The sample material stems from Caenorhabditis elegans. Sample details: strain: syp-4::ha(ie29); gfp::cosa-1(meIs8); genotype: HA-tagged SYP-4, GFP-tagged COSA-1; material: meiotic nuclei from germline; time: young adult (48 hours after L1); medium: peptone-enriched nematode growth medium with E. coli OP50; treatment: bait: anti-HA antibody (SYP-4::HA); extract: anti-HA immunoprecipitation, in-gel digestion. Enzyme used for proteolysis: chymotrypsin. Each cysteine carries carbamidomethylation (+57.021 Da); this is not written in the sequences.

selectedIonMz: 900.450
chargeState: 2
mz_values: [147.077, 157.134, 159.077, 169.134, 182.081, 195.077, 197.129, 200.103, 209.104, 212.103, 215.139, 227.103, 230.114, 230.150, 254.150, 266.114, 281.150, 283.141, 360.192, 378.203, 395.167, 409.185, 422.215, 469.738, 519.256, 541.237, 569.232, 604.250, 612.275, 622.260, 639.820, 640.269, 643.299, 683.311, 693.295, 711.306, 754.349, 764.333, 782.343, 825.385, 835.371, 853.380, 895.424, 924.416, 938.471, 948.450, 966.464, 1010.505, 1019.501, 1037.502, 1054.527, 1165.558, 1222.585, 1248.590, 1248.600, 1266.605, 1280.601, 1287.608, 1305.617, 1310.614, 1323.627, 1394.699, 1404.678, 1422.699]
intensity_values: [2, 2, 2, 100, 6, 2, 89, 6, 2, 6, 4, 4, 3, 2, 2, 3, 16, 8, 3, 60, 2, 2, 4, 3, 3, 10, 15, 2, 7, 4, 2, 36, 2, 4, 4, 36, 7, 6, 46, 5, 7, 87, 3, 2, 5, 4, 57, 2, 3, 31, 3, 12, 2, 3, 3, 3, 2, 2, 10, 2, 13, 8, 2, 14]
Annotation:
159.077  int(TG)
169.134  int(VP-CO)
182.081  y1+
197.129  int(VP)
200.103  int(AQ)
209.104  int(HA)
212.103  int(TQ-H2O)
230.114  int(TQ)
254.150  int(GVP)
281.150  y2+
360.192  y3-H2O+
378.203  y3+
395.167  int(DHAA)
519.256  b11++
541.237  a5+
569.232  b5+
612.275  a6+
622.260  b6-H2O+
640.269  b6+
683.311  a7+
693.295  b7-H2O+
711.306  b7+
754.349  a8+
764.333  b8-H2O+
782.343  b8+
825.385  a9+
835.371  b9-H2O+
853.380  b9+
938.471  a10+
948.450  b10-H2O+
966.464  b10+
1019.501  b11-H2O+
1037.502  b11+
1165.558  b12+
1248.600  b13-H2O+
1266.605  b13+
1305.617  b14-H2O+
1323.627  b14+
1394.699  a15+
1404.678  b15-H2O+
1422.699  b15+
First choice: STQDHAAAAIAQTGVPVY
Certainty: firm
Monoisotopic mass: 1798.8850 Da
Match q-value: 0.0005
Source protein: Adenosylhomocysteinase (ahcy-1, P27604)